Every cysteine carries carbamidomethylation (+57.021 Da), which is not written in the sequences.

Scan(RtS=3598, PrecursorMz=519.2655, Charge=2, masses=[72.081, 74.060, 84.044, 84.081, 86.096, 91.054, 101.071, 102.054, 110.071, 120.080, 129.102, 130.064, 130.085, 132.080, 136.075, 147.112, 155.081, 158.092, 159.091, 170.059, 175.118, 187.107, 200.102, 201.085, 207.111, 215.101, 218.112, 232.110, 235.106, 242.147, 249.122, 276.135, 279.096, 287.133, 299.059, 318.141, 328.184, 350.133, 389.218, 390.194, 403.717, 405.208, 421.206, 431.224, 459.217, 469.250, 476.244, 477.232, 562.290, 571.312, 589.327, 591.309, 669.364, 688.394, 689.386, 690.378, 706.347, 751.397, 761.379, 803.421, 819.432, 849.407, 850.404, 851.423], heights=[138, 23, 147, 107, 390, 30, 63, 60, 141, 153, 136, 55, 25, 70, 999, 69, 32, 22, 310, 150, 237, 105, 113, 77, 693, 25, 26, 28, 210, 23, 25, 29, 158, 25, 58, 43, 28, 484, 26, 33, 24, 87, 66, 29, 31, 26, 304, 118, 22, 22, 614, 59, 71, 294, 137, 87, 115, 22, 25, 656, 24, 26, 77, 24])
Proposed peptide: AYDVLATER (high)
Mods: none | Calculated monoisotopic mass: 1036.5189 Da | Share of listed intensity explained: 67% | Bond coverage: 6 of 8 | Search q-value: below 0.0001
Peak annotations: imm. Y (136.075) | a2 (207.111) | y7 (803.421) | y5 (589.327) | b3 (350.133) | imm. L/I (86.096) | y4 (476.244) | y6 (688.394) | y1 (175.118) | b2 (235.106) | internal YD (279.096) | imm. E-H2O (84.044) | imm. V (72.081) | internal DV-CO (187.107) | y3 (405.208) | imm. E (102.054) | y4-NH3 (459.217) | internal DVL (328.184) | internal DV (215.101) | y2-NH3 (287.133) | imm. T (74.060) | y1-NH3 (158.092) | y5-H2O (571.312)

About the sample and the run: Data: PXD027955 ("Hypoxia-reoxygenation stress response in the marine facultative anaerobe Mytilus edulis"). In terms of species, the sample is from Mytilus edulis. Sample conditions: material: digestive gland mitochondria; extract: phosphoprotein enrichment; treatment: normoxic control. Proteins were subjected to digestion with trypsin. These spectra were measured on Q Exactive.